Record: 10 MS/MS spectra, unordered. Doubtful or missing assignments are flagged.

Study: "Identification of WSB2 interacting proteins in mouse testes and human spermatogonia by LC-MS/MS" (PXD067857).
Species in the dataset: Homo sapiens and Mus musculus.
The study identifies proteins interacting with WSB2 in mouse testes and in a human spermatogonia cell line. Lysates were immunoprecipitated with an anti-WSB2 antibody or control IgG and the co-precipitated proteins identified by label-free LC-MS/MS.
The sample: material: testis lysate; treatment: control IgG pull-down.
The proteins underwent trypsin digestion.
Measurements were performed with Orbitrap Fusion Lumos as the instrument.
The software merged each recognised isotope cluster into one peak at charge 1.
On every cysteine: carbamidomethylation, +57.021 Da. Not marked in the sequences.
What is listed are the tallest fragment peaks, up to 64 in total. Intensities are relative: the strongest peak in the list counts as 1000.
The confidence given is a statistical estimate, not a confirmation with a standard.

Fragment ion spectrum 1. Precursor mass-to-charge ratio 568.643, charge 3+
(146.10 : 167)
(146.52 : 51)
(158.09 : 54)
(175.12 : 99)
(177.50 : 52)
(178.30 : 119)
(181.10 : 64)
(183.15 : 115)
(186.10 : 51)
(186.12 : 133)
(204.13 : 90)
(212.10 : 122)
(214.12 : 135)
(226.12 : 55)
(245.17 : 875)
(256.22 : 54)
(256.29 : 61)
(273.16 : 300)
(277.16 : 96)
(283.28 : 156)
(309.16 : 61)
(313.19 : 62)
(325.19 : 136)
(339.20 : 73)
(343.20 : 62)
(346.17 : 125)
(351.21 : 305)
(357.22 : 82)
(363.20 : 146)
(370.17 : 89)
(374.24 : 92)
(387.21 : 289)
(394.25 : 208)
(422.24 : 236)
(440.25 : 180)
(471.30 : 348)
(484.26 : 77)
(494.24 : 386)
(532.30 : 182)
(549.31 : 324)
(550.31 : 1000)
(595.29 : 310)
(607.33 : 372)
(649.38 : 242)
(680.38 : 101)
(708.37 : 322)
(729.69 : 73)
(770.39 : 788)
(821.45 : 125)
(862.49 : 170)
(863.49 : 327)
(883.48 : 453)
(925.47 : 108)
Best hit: PGQSPQLLIYLMSTR
Chance of being right: 0.99
Elemental formula: C76H126N20O22S; Share of listed intensity explained: 31%; Order not fixed by the main ion series: P1-S4, P5-Q6, S13-T14
Ions assigned:
- y1-NH3, 158.09
- y1, 175.12
- int PQL, 339.20
- y3-NH3, 346.17
- y3, 363.20
- b4, 370.17
- y4, 494.24
- b6, 595.29
- y5, 607.33
- b7, 708.37
- y6, 770.39
- b8, 821.45
- y7, 883.48

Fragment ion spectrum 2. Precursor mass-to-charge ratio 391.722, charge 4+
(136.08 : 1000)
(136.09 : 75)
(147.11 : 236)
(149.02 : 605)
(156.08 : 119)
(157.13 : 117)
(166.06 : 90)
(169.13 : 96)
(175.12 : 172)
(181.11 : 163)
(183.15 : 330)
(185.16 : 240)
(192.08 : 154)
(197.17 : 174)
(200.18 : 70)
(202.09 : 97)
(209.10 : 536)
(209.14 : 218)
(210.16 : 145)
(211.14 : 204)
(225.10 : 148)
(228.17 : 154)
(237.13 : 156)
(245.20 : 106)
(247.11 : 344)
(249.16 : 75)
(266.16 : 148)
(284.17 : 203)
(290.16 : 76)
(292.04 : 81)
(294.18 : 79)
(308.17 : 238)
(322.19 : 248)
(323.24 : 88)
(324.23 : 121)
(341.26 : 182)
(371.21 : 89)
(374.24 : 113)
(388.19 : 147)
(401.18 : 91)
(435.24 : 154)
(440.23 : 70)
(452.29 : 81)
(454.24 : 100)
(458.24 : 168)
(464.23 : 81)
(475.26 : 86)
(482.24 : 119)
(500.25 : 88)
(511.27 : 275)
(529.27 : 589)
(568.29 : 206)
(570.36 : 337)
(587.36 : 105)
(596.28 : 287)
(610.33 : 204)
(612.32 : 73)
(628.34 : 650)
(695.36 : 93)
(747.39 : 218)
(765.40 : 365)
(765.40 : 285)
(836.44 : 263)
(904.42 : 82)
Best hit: KVIQ[-17.0265]YLAHVASSHK
Chance of being right: 0.75
Runners-up: other, 0.25
Ions assigned:
- Y immonium, 136.08
- y1, 147.11
- int AH-CO, 181.11
- a2, 200.18
- int AH, 209.10
- int HV-CO, 209.14
- b2-H2O, 210.16
- b2-NH3, 211.14
- int SH, 225.10
- b2, 228.17
- int HV, 237.13
- y2-H2O, 266.16
- y2, 284.17
- int AHV, 308.17
- int LAH, 322.19
- b3-H2O, 323.24
- b3-NH3, 324.23
- b3, 341.26
- y3, 371.21
- int IQ[-17.0265]Y, 388.19
- y4-H2O, 440.23
- b4, 452.29
- y4, 458.24
- y9++, 475.26
- y5-H2O, 511.27
- y5, 529.27
- y6-H2O, 610.33
- y11++, 612.32
- y6, 628.34
- y7-H2O, 747.39
- y7, 765.40
- y8, 836.44

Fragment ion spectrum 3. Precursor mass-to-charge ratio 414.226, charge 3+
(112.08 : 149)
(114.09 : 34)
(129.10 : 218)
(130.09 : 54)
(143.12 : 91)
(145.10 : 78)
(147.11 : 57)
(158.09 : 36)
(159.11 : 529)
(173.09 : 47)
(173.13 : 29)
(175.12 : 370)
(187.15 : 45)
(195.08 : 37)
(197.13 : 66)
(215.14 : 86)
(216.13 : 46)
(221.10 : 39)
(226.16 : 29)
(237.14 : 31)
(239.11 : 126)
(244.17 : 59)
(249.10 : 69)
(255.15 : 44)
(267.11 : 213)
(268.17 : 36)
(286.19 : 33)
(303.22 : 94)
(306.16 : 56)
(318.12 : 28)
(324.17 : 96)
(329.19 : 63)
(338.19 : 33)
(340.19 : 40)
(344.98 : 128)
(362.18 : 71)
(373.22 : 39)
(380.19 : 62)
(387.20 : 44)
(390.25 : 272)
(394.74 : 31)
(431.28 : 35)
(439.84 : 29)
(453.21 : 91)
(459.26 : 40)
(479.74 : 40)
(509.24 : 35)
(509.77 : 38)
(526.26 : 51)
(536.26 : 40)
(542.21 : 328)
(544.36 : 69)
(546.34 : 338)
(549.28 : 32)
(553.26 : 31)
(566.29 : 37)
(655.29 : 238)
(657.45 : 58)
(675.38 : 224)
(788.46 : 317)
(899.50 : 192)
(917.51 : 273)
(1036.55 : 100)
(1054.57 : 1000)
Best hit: SVHELEK[+27.9949]SKR
Chance of being right: 0.90
Elemental formula: C52H89N17O18; Share of listed intensity explained: 66%; Order not fixed by the main ion series: S1-V2
Ions assigned:
- y1-NH3, 158.09
- a2, 159.11
- y1, 175.12
- int SK, 216.13
- int VH, 237.14
- int HE-CO, 239.11
- int HE-H2O, 249.10
- int HE, 267.11
- y2-NH3, 286.19
- y2, 303.22
- b3-H2O, 306.16
- b3, 324.17
- y5-H2O++, 329.19
- y5++, 338.19
- int HEL-H2O, 362.18
- y3-NH3, 373.22
- int HEL, 380.19
- y3, 390.25
- y6++, 394.74
- b4, 453.21
- y7++, 459.26
- y4, 546.34
- b5, 566.29
- y5, 675.38
- y6, 788.46
- y7-H2O, 899.50
- y7, 917.51
- y8-H2O, 1036.55
- y8, 1054.57

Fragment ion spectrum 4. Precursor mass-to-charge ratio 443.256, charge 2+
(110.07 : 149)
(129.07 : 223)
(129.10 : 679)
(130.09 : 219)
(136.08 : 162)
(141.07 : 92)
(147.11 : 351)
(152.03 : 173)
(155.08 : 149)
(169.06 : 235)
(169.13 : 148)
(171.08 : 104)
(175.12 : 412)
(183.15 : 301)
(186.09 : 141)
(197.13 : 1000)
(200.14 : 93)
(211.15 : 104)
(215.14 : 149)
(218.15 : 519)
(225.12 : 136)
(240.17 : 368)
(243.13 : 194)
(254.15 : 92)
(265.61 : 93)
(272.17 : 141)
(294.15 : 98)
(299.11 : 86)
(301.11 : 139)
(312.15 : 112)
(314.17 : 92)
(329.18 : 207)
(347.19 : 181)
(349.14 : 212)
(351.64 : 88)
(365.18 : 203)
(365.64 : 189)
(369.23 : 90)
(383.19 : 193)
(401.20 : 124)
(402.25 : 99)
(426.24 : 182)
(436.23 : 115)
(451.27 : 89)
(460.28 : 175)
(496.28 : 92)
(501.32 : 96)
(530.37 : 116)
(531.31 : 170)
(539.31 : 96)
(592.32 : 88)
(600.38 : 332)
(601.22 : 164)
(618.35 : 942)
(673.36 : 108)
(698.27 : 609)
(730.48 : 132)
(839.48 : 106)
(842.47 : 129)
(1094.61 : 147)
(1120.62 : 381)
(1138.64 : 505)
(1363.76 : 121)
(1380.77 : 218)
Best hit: AT[-18.0106]ISALEAK
Chance of being right: 0.85
Runners-up: other, 0.15
Elemental formula: C39H68N10O13; Share of listed intensity explained: 31%; Order not fixed by the main ion series: A1-T2
Ions assigned:
- y1-H2O, 129.10
- y1-NH3, 130.09
- y1, 147.11
- b2, 155.08
- y2-H2O, 200.14
- y2, 218.15
- a3, 240.17
- int ALE, 314.17
- y3-H2O, 329.18
- y3, 347.19
- int SALE, 401.20
- y4, 460.28
- y5, 531.31
- y6, 618.35

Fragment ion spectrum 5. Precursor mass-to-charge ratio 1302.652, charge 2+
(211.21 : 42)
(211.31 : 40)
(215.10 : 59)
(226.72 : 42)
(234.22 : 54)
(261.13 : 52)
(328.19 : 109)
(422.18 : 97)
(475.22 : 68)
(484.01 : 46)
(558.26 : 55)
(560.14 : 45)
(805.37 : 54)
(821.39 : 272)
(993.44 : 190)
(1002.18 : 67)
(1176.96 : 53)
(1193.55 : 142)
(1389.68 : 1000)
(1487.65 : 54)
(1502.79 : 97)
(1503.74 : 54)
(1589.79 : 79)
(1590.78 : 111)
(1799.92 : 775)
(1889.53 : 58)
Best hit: DVLM[+15.9949]TQTPLSLPVSLGDQASISCR
Chance of being right: 0.80
Runners-up: DIVM[+15.9949]TQTPLSLPVSLGDQASISCR, 0.10
Ions assigned, taking the likeliest candidate:
- b2, 215.10
- int LM[+15.9949], 261.13
- b3, 328.19
- y3, 422.18
- b4, 475.22
- b5-H2O, 558.26
- b7, 805.37
- y7, 821.39
- y9, 993.44
- y11, 1193.55
- y13, 1389.68
- y15, 1589.79
- y15 isotope, 1590.78
- y17, 1799.92

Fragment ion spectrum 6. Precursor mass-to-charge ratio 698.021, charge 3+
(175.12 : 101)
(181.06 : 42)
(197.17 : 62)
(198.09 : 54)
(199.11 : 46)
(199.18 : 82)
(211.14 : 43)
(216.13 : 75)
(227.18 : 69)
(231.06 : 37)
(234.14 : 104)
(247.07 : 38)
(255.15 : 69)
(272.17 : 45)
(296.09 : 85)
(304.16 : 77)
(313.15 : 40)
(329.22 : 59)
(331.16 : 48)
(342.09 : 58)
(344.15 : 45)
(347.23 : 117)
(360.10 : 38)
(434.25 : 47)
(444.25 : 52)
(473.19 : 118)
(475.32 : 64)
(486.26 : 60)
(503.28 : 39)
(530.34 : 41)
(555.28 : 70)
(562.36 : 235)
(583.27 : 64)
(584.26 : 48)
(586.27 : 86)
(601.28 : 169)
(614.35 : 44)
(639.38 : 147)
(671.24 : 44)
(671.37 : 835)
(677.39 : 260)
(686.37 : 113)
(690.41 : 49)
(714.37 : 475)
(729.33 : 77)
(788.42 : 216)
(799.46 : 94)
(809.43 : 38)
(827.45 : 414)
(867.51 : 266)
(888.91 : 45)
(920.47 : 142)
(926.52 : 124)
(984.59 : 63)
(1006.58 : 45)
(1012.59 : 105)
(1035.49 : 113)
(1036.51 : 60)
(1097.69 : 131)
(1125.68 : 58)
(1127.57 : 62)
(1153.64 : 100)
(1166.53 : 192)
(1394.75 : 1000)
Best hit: KLEDDILVMDDQN[+0.9840]SKLSK
Chance of being right: 0.99
Elemental formula: C88H150N22O34S; Share of listed intensity explained: 44%; Protein match: Myosin-11 (Myh11, O08638); Location: 982-999; Organism: Mus musculus; Order not fixed by the main ion series: K1-D4, D11-Q12, S17-K18
Ions assigned:
- y2-H2O, 216.13
- y2, 234.14
- int N[+0.9840]SK-H2O, 313.15
- y3-H2O, 329.22
- int N[+0.9840]SK, 331.16
- int DDI, 344.15
- y3, 347.23
- int N[+0.9840]SKL, 444.25
- int LEDD, 473.19
- y4, 475.32
- b4, 486.26
- y5, 562.36
- b5-H2O, 583.27
- b5-NH3, 584.26
- b5, 601.28
- y6, 677.39
- a6, 686.37
- b6, 714.37
- y7-NH3, 788.42
- a7, 799.46
- b7, 827.45
- y8, 920.47
- b8, 926.52
- y9, 1035.49
- y10, 1166.53

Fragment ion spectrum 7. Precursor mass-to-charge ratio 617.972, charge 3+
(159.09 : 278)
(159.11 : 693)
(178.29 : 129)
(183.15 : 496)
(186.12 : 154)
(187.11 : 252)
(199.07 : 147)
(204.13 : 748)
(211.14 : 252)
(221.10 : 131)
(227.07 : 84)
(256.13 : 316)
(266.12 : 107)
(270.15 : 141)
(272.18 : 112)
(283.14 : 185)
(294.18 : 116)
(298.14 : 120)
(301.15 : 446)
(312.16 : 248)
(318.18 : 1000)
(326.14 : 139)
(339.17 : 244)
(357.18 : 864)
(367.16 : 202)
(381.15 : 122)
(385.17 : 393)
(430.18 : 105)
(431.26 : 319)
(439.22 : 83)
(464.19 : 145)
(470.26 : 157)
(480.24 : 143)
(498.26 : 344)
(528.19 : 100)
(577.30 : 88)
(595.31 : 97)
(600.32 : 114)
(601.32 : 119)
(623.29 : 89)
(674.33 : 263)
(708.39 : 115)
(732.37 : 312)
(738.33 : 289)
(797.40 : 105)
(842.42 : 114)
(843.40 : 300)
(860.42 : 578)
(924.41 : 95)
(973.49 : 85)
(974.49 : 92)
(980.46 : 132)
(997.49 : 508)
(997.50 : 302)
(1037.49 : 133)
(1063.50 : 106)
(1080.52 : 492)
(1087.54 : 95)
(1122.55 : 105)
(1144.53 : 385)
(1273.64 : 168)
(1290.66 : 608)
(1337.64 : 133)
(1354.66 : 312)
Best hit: SVSE[-18.0106]LPIM[+15.9949]HQDWLNGK
Chance of being right: 0.45
Runners-up: SVS[-18.0106]ELPIM[+15.9949]HQDWLNGK, 0.40; other, 0.15
Ions assigned, taking the likeliest candidate:
- W immonium, 159.09
- a2, 159.11
- int LP-CO, 183.15
- y2-H2O, 186.12
- b2, 187.11
- int SE[-18.0106], 199.07
- y2, 204.13
- int LP, 211.14
- b3-H2O, 256.13
- int HQ, 266.12
- int VSE[-18.0106], 298.14
- y3-NH3, 301.15
- int SE[-18.0106]L, 312.16
- y3, 318.18
- a4, 357.18
- b4-H2O, 367.16
- int HQD, 381.15
- b4, 385.17
- y4, 431.26
- a5, 470.26
- b5-H2O, 480.24
- b5, 498.26
- int M[+15.9949]HQD, 528.19
- b6-H2O, 577.30
- b6, 595.31
- b7, 708.39
- y6, 732.37
- int PIM[+15.9949]HQD, 738.33
- y7-H2O, 842.42
- y7-NH3, 843.40
- y7, 860.42
- y8-NH3, 980.46
- y8, 997.49
- y9-CH4SO, 1080.52
- y9, 1144.53
- y11-CH4SO, 1290.66
- y11-NH3, 1337.64
- y11, 1354.66

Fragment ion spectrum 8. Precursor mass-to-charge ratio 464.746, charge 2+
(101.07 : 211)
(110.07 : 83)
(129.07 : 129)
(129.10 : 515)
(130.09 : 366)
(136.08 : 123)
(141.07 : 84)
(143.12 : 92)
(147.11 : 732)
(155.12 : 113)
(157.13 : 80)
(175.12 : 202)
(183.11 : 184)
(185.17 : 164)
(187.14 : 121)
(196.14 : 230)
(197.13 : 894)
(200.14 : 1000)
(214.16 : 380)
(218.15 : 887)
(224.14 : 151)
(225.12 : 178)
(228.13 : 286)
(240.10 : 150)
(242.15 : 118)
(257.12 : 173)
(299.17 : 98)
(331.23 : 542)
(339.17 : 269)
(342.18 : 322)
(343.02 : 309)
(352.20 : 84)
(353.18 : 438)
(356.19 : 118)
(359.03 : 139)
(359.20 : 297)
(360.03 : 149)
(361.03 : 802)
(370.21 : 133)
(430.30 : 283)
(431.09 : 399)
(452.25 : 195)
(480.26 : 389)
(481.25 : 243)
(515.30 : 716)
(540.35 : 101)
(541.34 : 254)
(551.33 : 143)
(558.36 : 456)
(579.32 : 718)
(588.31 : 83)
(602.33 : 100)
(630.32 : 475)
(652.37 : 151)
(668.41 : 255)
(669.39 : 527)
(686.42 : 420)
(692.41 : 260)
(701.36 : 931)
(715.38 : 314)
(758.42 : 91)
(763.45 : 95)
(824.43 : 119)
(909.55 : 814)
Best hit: NLADGVPSR
Chance of being right: 0.99
Elemental formula: C38H65N13O14; Share of listed intensity explained: 22%; Order not fixed by the main ion series: N1-L2, G5-V6, P7-S8
Ions assigned:
- y1, 175.12
- a2, 200.14
- b2, 228.13
- b3, 299.17
- y3-NH3, 342.18
- y3, 359.20
- y5, 515.30
- y6, 630.32
- y7, 701.36

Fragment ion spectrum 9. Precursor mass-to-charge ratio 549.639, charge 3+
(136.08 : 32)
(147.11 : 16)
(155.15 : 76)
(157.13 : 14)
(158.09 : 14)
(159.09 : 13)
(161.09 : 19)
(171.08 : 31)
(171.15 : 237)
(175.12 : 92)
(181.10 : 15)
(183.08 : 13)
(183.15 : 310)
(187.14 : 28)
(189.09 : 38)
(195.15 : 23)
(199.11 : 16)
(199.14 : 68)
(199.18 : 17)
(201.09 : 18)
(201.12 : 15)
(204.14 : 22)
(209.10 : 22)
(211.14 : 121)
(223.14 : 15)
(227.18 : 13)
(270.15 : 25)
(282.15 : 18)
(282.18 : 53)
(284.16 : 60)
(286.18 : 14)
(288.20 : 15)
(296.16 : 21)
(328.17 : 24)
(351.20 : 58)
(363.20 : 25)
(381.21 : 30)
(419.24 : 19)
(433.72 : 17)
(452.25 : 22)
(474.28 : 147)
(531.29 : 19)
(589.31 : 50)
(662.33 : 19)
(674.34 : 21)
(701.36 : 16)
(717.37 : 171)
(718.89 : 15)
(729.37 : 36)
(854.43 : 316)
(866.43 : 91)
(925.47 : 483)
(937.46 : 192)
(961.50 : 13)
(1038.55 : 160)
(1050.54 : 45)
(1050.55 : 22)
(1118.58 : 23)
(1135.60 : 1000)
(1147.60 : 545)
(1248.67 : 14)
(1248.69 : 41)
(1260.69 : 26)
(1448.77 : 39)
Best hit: VVSTLPIT[-18.0106]HQDWLR
Chance of being right: 0.90
Elemental formula: C76H119N21O20; Share of listed intensity explained: 38%; Order not fixed by the main ion series: none
Ions assigned:
- y1-NH3, 158.09
- W immonium, 159.09
- a2, 171.15
- y1, 175.12
- b2, 199.14
- b3, 286.18
- y2, 288.20
- y3, 474.28
- y4, 589.31
- y5, 717.37
- y6, 854.43
- y7, 937.46
- y8, 1050.55
- y9, 1147.60
- y10, 1260.69
- y12, 1448.77

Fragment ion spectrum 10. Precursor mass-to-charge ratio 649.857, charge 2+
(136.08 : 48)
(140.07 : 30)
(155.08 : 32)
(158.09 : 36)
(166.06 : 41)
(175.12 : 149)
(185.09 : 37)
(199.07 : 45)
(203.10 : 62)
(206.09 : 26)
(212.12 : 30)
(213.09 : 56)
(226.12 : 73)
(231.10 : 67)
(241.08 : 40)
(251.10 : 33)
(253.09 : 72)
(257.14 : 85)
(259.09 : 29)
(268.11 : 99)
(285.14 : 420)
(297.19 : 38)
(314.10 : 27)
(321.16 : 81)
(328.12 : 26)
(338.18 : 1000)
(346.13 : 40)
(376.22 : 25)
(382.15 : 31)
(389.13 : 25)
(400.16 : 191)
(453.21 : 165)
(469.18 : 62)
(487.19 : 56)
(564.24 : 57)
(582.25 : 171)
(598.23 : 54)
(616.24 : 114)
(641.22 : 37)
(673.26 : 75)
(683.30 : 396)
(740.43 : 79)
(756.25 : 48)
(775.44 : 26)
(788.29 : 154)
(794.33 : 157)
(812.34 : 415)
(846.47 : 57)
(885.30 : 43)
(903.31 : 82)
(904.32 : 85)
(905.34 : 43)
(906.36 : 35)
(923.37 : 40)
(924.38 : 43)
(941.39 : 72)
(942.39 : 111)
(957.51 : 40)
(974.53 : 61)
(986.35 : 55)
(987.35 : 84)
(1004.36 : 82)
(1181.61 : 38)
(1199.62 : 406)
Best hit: GPAVQATKAAAGTK[+27.9949]
Chance of being right: 0.30
Runners-up: GPAVQATK[+27.9949]AAAGTK, 0.10; other, 0.60
Ions assigned, taking the likeliest candidate:
- b2, 155.08
- b3, 226.12
- y8, 775.44
- y9, 846.47
- y10-NH3, 957.51
- y10, 974.53